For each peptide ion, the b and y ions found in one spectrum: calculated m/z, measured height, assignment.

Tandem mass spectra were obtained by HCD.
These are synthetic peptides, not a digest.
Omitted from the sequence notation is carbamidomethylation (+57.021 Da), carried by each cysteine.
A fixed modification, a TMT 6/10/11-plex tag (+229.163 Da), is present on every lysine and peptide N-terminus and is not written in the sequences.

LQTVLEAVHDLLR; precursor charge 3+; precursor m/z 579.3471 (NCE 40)
175.1190 40 y1
288.2030 7 y2
327.1901 50 y5 2+
343.2543 26 b1
401.2871 54 y3
471.3128 59 b2
516.3140 48 y4
572.3605 100 b3
653.3729 58 y5
671.4290 83 b4
752.4413 26 y6
784.5130 31 b5
823.4785 29 y7
913.5556 43 b6
952.5211 31 y8
984.5927 24 b7
1065.6051 18 y9

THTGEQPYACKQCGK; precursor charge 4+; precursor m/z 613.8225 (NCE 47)
234.6420 57 b2 2+
285.1659 45 b3 2+
313.6766 41 b4 2+
331.2179 71 b1
376.2757 24 y1
378.1979 48 b5 2+
433.2972 54 y2
442.2272 38 b6 2+
468.2768 100 b2
539.8258 16 y5 2+
569.3245 21 b3
593.3278 48 y3
619.8411 26 y6 2+
626.3459 32 b4
655.3597 46 y7 2+
721.3864 21 y4
736.8914 18 y8 2+
755.3885 47 b5
785.4177 28 y9 2+
849.4470 10 y10 2+
883.4471 12 b6

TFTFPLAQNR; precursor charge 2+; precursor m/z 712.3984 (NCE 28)
175.1190 42 y1
289.1619 10 y2
331.2179 83 b1
417.2205 9 y3
478.2863 38 b2
488.2576 12 y4
579.3340 52 b3
698.3944 94 y6
726.4024 100 b4
845.4628 27 y7
936.5392 27 b6
946.5105 29 y8
1007.5764 18 b7
1093.5789 39 y9
1135.6349 8 b8
1249.6779 14 b9

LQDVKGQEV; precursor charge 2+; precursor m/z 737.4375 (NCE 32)
343.2543 43 b1
471.3128 21 b2
521.8367 49 b5 2+
550.3474 14 b6 2+
586.3398 98 b3
614.3767 62 b7 2+
678.8980 100 b8 2+
685.4082 17 b4
789.4668 22 y5
888.5352 78 y6
1003.5621 15 y7
1131.6207 30 y8